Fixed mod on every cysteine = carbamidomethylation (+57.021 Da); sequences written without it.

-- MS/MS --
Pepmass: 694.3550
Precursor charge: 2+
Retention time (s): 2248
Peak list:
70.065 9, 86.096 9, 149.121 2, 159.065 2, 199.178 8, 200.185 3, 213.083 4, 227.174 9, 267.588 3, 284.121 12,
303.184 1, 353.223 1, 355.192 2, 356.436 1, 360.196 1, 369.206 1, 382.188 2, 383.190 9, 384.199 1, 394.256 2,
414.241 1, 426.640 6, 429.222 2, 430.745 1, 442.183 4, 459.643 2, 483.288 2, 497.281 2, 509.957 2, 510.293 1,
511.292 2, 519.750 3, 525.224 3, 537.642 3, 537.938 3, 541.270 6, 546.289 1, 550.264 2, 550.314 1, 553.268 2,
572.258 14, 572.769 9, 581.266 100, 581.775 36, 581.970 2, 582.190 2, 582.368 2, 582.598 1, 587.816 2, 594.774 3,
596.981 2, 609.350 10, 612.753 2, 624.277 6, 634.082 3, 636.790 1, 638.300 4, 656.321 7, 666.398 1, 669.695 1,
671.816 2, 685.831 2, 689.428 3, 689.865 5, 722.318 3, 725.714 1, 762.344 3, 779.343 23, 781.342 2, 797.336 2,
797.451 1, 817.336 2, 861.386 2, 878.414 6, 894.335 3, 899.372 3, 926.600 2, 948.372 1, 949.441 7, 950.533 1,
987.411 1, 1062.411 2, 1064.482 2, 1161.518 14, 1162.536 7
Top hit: LLPDAVGTTCGQR - 0.99
Calculated monoisotopic mass: 1386.6925 Da
Precursor error: +2.1 ppm
Cleavages seen: 7 of 12
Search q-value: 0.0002
Precursor neutral mass: 1386.695 Da
Residues the ladder does not order: T8-C10, G11-R13
Marked peaks:
70.07: imm P
86.10: imm L/I
199.18: a2
227.17: b2
284.12: internal PDA
360.20: y3
383.19: internal PDAV
510.29: b5
572.26: y11-H2O^2+
581.27: y11^2+
609.35: b6
685.83: prec-NH3^2+
722.32: y6
779.34: y7
861.39: y8-NH3
878.41: y8
949.44: y9
1064.48: y10
1161.52: y11

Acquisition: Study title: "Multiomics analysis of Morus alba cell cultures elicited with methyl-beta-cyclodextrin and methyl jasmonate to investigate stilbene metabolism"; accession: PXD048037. Species of origin: Morus alba. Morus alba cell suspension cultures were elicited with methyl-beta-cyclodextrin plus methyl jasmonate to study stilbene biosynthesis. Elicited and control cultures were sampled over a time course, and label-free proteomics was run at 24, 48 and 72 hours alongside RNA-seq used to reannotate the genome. Sample details: material: suspension culture cells; extract: total protein, phenol extraction, tryptic digest; time: 48 h. For digestion, trypsin was used. The instrument was 6550 iFunnel Q-TOF LC/MS, and the fragmentation method was CID.